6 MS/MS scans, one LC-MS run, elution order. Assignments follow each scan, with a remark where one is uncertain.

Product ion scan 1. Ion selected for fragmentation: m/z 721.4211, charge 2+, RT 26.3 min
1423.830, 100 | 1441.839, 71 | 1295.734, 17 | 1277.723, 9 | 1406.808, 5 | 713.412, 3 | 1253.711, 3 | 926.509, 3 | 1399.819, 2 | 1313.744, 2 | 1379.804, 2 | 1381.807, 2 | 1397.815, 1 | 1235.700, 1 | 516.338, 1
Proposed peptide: RVLNTNIDGRRK, 60%; alternatively anything else, 40%
Identified fragments:
- 1441.839: p
- 1295.734: b11
- 1277.723: b11-H2O
- 926.509: b8
- 516.338: y4

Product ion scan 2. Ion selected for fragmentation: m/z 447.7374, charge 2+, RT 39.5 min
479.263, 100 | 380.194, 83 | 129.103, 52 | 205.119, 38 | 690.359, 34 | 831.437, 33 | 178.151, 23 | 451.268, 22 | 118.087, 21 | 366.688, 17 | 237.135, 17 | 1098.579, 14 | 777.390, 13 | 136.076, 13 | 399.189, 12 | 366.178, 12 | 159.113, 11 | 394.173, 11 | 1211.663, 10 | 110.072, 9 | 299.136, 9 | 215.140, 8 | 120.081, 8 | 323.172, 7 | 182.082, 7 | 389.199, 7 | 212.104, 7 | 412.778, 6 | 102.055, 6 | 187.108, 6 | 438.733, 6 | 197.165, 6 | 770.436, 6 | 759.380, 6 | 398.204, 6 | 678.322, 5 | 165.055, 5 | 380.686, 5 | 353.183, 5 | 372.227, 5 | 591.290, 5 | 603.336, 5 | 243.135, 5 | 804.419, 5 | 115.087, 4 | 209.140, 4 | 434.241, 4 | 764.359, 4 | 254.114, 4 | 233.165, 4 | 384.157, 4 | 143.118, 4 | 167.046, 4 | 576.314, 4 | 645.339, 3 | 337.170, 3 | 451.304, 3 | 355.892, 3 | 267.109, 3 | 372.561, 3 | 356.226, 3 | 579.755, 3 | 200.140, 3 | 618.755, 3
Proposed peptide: LEHVPNSV, 99%
Calculated monoisotopic mass: 893.4607 Da
Precursor mass error: -0.5 ppm
Cleavages seen: 6 of 7
Identified fragments:
- 479.263: b4
- 380.194: b3
- 205.119: y2
- 690.359: b6
- 451.268: a4
- 118.087: y1
- 237.135: internal-HV
- 777.390: b7
- 399.189: y4-NH3
- 366.178: internal-EHV
- 110.072: immonium H
- 299.136: internal-PNS
- 215.140: a2
- 389.199: b7(2+)
- 212.104: internal-PN
- 102.055: immonium E
- 187.108: y2-H2O
- 438.733: p-H2O(2+)
- 759.380: b7-H2O
- 398.204: y4-H2O
- 380.686: b7-NH3(2+)
- 243.135: b2
- 209.140: internal-HV-CO
- 764.359: y7-NH3
- 576.314: b5
- 337.170: b6-NH3(2+)
- 267.109: internal-EH

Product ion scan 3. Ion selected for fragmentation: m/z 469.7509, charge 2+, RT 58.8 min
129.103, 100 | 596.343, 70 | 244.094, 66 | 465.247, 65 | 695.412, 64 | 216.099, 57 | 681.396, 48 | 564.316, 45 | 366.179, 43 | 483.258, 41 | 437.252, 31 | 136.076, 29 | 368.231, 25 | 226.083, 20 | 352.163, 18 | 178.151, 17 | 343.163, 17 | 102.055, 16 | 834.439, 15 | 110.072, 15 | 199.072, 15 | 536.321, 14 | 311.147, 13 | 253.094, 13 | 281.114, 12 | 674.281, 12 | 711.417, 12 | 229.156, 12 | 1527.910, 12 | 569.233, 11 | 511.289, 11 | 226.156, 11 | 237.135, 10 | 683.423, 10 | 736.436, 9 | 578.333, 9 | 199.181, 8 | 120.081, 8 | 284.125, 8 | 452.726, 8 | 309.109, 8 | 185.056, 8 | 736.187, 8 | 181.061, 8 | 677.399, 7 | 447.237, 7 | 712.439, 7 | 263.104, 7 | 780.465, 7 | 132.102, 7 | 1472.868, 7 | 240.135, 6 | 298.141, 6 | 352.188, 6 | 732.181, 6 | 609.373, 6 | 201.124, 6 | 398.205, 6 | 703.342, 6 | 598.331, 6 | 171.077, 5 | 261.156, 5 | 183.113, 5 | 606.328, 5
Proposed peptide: NEVLDHVL, 95%
Calculated monoisotopic mass: 937.4869 Da
Precursor mass error: +0.4 ppm
Cleavages seen: 5 of 7
Identified fragments:
- 596.343: y5
- 244.094: b2
- 465.247: y4-H2O
- 695.412: y6
- 216.099: a2
- 366.179: internal-LDH
- 483.258: y4
- 368.231: y3
- 226.083: b2-H2O
- 352.163: internal-DHV
- 343.163: b3
- 102.055: immonium E
- 110.072: immonium H
- 578.333: y5-H2O
- 677.399: y6-H2O
- 132.102: y1

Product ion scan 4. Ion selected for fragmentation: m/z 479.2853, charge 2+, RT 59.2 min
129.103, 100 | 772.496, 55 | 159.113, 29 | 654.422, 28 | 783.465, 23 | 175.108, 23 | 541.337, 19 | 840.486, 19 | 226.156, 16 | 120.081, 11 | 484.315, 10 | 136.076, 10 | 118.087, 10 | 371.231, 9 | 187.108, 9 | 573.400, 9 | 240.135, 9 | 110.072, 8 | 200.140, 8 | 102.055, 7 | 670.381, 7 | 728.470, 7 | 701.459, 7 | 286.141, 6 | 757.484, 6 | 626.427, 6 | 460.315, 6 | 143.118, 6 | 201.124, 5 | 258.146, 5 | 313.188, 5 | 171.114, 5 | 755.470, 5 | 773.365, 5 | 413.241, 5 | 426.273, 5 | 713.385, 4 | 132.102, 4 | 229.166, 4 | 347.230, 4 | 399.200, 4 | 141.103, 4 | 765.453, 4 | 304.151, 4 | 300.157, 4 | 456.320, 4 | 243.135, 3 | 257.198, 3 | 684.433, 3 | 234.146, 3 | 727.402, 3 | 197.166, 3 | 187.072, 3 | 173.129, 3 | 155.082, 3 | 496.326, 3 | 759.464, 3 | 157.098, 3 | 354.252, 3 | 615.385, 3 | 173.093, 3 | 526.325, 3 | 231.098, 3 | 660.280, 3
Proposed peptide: KEIIGLEGV, 99%
Calculated monoisotopic mass: 956.5542 Da
Precursor mass error: +1.9 ppm
Cleavages seen: 7 of 8
Identified fragments:
- 654.422: b6
- 783.465: b7
- 175.108: y2
- 541.337: b5
- 840.486: b8
- 484.315: b4
- 118.087: y1
- 371.231: b3
- 240.135: b2-H2O
- 102.055: immonium E
- 286.141: y3-H2O
- 626.427: a6
- 258.146: b2
- 755.470: a7
- 413.241: internal-EIIG
- 765.453: b7-H2O
- 304.151: y3
- 300.157: internal-GLE
- 456.320: a4
- 234.146: b4-NH3(2+)
- 157.098: y2-H2O

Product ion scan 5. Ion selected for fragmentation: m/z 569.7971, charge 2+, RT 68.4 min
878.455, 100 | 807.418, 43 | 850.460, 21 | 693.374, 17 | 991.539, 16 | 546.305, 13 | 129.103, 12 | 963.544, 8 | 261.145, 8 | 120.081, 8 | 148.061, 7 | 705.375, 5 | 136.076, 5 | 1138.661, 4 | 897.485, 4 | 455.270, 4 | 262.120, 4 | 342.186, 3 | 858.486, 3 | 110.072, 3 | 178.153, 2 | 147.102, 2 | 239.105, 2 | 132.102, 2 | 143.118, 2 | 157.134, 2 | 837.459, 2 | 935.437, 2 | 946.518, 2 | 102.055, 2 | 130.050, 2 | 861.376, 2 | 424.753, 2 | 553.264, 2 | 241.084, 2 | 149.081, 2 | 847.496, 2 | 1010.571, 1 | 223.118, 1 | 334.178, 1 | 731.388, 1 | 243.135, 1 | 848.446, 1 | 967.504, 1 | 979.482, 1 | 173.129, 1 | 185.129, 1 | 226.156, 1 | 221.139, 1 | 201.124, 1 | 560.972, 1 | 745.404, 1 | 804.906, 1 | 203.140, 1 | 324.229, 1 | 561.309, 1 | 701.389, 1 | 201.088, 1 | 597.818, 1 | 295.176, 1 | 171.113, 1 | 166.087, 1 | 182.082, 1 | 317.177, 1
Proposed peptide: REFLFNAIE, 95%
Calculated monoisotopic mass: 1137.5819 Da
Precursor mass error: -1.9 ppm
Cleavages seen: 5 of 8
Identified fragments:
- 878.455: b7
- 807.418: b6
- 850.460: a7
- 693.374: b5
- 991.539: b8
- 546.305: b4
- 963.544: a8
- 261.145: y2
- 120.081: immonium F
- 148.061: y1
- 262.120: internal-FN
- 157.134: internal-AI-CO
- 102.055: immonium E
- 130.050: y1-H2O
- 243.135: y2-H2O
- 185.129: internal-AI

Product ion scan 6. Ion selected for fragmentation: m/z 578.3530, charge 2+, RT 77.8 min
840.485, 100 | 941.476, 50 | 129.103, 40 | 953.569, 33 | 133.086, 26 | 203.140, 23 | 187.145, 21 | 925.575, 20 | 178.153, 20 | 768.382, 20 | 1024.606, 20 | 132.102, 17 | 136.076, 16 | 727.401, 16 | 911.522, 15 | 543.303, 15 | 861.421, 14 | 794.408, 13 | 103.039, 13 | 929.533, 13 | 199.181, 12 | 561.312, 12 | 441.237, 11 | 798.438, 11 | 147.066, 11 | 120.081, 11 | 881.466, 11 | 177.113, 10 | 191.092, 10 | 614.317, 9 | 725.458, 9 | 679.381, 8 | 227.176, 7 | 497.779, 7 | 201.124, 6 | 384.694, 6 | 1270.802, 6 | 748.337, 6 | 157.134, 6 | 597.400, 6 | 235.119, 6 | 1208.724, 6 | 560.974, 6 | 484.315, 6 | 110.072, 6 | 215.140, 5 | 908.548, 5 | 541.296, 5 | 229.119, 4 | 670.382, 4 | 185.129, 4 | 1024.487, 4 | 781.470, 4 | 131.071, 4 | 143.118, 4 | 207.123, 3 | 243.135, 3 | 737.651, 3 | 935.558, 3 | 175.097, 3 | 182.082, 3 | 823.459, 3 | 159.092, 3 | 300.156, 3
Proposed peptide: LLKELQDLAL, 98%
Calculated monoisotopic mass: 1154.6911 Da
Precursor mass error: +0.3 ppm
Cleavages seen: 7 of 9
Identified fragments:
- 840.485: b7
- 953.569: b8
- 203.140: y2
- 925.575: a8
- 1024.606: b9
- 132.102: y1
- 911.522: y8-H2O
- 929.533: y8
- 199.181: a2
- 725.458: b6
- 227.176: b2
- 597.400: b5
- 484.315: b4
- 541.296: y5-H2O
- 185.129: y2-H2O
- 935.558: b8-H2O
- 823.459: b7-NH3
- 300.156: internal-DLA

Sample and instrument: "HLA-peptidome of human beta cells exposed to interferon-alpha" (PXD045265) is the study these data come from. Derived from Homo sapiens. Protease treatment was omitted before the peptides were measured. The measurements were made on Q Exactive HF.